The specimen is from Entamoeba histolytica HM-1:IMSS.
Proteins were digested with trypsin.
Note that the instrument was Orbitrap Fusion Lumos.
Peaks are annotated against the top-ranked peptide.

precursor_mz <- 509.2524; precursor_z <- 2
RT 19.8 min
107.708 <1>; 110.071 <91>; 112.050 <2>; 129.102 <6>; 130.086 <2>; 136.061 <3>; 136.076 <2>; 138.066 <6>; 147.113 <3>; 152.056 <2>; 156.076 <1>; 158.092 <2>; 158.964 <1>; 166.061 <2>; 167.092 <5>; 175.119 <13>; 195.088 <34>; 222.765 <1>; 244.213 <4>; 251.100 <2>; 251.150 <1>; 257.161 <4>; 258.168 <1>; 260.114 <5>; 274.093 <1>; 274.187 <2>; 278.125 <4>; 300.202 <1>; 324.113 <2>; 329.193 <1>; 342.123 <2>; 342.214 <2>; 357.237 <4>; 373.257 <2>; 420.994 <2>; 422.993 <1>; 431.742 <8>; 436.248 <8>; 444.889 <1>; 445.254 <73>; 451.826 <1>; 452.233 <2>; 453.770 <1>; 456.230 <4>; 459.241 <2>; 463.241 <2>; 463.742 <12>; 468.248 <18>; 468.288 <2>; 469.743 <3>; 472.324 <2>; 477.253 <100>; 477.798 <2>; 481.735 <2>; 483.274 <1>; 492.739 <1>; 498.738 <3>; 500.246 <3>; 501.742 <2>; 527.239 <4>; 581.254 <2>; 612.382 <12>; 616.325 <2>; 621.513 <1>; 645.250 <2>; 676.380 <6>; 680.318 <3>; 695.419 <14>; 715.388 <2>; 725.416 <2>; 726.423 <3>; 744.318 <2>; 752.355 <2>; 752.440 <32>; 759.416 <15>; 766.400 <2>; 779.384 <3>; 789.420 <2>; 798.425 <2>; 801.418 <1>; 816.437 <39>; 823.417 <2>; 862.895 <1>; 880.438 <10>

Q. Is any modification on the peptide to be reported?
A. Yep: oxidation on M3 and oxidation on M5.

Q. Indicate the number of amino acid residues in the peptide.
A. Its length is 9 residues.

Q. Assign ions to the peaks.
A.
- 175.119: y1 +R
- 274.187: y2 +V
- 373.257: y3 +V
- 472.324: y4 +V
- 676.380: y6 +GM[+15.9949]
- 823.417: y7 +M[+15.9949]
- 880.438: y8 +G
- 195.088: b2 +HG
- 342.123: b3 +M[+15.9949]
- 645.250: b6 +GM[+15.9949]V
- 744.318: b7 +V
- 158.092: y1-17
- 257.161: y2-17
- 612.382: y6-64
- 759.416: y7-64
- 816.437: y8-64
- 278.125: b3-64
- 324.113: b3-18
- 581.254: b6-64
- 680.318: b7-64
- 779.384: b8-64
- 167.092: a2
- 477.253: p-64(2+)
- 500.246: p-18(2+)
- 110.071: H immonium

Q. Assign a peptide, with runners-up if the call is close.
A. HGM[+15.9949]GM[+15.9949]VVVR
Probability correct: 0.99

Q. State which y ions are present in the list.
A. y1, y2, y3, y4, y6, y7 and y8.

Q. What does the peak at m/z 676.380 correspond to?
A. It is y6 at m/z 676.380: the last 6 residues (GMVVVR), charge 1+.

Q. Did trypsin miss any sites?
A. No missed cleavages.